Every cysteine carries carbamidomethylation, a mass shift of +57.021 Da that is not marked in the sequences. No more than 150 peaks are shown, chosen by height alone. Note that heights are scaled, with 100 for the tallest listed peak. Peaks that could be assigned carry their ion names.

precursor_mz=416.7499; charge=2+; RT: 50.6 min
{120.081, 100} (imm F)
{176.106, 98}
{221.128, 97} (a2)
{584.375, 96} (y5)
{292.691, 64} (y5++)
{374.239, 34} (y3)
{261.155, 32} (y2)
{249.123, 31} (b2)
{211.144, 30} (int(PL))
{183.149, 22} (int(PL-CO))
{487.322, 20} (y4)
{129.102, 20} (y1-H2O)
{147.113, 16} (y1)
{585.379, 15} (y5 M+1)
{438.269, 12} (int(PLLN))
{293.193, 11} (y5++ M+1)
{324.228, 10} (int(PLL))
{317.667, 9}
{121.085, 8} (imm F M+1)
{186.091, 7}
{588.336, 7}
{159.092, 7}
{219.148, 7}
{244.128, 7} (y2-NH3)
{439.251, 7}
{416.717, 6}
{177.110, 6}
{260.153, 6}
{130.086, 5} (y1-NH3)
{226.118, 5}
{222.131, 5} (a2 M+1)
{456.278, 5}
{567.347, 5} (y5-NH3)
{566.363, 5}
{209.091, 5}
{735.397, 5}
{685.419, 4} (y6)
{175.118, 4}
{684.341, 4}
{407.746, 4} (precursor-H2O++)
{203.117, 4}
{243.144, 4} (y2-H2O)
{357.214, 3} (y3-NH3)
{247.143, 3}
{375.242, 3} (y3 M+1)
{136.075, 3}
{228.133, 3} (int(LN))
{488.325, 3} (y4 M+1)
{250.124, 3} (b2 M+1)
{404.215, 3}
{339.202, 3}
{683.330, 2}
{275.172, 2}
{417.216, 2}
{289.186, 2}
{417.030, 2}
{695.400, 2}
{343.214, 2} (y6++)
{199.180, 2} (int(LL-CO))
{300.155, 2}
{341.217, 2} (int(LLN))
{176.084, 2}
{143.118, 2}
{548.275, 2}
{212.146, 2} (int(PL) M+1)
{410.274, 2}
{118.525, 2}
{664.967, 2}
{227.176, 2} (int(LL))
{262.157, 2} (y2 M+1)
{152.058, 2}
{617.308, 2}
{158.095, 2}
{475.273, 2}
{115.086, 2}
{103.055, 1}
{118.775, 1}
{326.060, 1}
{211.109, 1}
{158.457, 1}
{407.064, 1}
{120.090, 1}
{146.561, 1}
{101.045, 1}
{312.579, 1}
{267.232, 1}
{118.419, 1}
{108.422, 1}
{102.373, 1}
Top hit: FTPLLNK
Estimated probability: 99%
Other candidates: none close
Modified residues: none
Elemental formula: C40H65N9O10
Source protein: Uncharacterized protein (AXG93_2278s1080, A0A176WG27)
Location: 300-306
Organism: Marchantia polymorpha

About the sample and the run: The biological source of the sample is Marchantia polymorpha. Recorded for this sample: run type: fraction series; material: thallus with rhizoids; pooled conditions: Tak-1, Tak-2, Mpfer-1, Mpmri-1; extract: strong cation exchange fractionation; fraction: SCX fraction 6. Digested with trypsin. Instrument and fragmentation method: Q Exactive Plus, HCD.